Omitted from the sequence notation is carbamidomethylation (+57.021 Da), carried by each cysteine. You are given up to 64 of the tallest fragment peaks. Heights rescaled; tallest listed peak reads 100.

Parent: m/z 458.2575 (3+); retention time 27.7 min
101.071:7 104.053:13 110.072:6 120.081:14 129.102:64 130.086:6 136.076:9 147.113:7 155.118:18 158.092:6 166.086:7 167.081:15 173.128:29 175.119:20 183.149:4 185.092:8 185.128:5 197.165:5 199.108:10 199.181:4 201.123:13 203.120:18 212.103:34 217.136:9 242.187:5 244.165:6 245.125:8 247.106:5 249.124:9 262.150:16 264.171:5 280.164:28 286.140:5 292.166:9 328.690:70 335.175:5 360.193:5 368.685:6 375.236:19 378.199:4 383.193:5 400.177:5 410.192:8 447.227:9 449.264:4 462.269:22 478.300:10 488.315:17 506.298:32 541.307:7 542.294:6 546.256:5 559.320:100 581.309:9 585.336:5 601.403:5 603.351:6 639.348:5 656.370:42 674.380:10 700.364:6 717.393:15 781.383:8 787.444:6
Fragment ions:
* 175.119 = y1 +R
* 262.150 = y2 +S
* 375.236 = y3 +I
* 462.269 = y4 +S
* 559.320 = y5 +P
* 280.164 = y5 2+
* 656.370 = y6 +P
* 328.690 = y6 2+
* 541.307 = y10 2+
* 292.166 = b2 +KY
* 506.298 = b4 +TL
* 603.351 = b5 +P
* 717.393 = b6 +N
* 158.092 = y1-NH3
* 245.125 = y2-NH3
* 542.294 = y5-NH3
* 639.348 = y6-NH3
* 585.336 = b5-H2O
* 700.364 = b6-NH3
* 264.171 = a2
* 478.300 = a4
* 167.081 = int PS-H2O
* 173.128 = int SI-CO
* 185.092 = int PS
* 201.123 = int SI
* 212.103 = int PN
* 360.193 = int YTL-H2O
* 378.199 = int YTL
* 136.076 = immonium Y
Putative IDs:
1. KYTLPNPPSISR [99%]
Formula: C62H101N17O18
Monoisotopic mass: 1371.7510 Da
Precursor error: -0.3 ppm
Matched intensity: 63%
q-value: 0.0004
Source protein: Complement component C7 (CO7, B5X0R1)
Measured neutral mass: 1371.751 Da
Cleavage: one end was not made by the enzyme
Order not fixed by the main ion series: K1-Y2, T3-L4

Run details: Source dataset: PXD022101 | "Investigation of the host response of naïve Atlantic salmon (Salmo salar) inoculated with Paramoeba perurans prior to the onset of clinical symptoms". Origin (species): Salmo salar. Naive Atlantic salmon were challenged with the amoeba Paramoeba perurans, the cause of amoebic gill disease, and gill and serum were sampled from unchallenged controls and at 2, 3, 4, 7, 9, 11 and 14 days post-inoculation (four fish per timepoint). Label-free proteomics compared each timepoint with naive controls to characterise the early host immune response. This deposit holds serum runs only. Recorded for this sample: material: blood serum. Proteins were proteolysed with trypsin. For these measurements the instrument was Q Exactive and fragmentation was done by HCD.